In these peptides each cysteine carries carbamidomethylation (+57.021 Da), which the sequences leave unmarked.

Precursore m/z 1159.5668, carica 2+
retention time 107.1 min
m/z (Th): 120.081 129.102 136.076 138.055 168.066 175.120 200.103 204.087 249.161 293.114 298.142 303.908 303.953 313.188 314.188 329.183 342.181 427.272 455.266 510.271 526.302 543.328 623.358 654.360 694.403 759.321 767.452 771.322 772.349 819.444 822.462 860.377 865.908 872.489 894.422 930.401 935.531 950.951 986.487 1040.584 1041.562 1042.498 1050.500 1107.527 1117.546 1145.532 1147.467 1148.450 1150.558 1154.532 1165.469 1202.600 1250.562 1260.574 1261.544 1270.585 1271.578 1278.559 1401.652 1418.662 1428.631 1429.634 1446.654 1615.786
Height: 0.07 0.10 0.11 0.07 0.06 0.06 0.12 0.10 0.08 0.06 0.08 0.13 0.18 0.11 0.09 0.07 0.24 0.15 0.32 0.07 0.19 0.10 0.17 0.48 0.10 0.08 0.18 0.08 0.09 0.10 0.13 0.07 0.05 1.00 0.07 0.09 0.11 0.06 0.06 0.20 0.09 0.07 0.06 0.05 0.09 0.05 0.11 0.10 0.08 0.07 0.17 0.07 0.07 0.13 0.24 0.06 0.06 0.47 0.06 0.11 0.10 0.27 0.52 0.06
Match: QCAVYHTSSMLPAPPFIAQIS (secure)
Modifications: only the fixed ones; Theoretical neutral mass: 2317.1235 Da; Mass error: -1.9 ppm; Matched intensity: 68%; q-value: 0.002; Residues whose order the peaks leave open: Q1-H6, S8-M10, P12-A13, P15-F16, I20-S21
Annotation: 872.489 is y8; 1040.584 is y10; 759.321 is b6; 860.377 is b7; 1165.469 is b10; 1278.559 is b11; 1446.654 is b13; 772.349 is b14(2+); 894.422 is b16(2+); 950.951 is b17(2+); 986.487 is b18(2+); 1050.500 is b19(2+); 329.183 is y3-H2O; 1147.467 is b10-H2O; 1148.450 is b10-NH3; 1260.574 is b11-H2O; 1261.544 is b11-NH3; 1428.631 is b13-H2O; 1429.634 is b13-NH3; 1250.562 is a11; 1418.662 is a13; 1150.558 is prec-H2O(2+); 200.103 is int(AQ); 313.188 is int(IAQ); 342.181 is int(PPF); 455.266 is int(PPFI); 510.271 is int(PAPPF); 526.302 is int(PPFIA); 623.358 is int(PAPPFI); 654.360 is int(PPFIAQ); 120.081 is imm. F; 136.076 is imm. Y

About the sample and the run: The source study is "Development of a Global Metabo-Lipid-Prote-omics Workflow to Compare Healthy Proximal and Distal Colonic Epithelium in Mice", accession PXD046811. Taxonomy: Mus musculus. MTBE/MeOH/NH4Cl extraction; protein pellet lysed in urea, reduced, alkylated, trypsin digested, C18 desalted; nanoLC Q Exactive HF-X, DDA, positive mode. Experimental condition: genotype: wild type; health: healthy. Cleaved with trypsin. Measured on Q Exactive HF-X (HCD).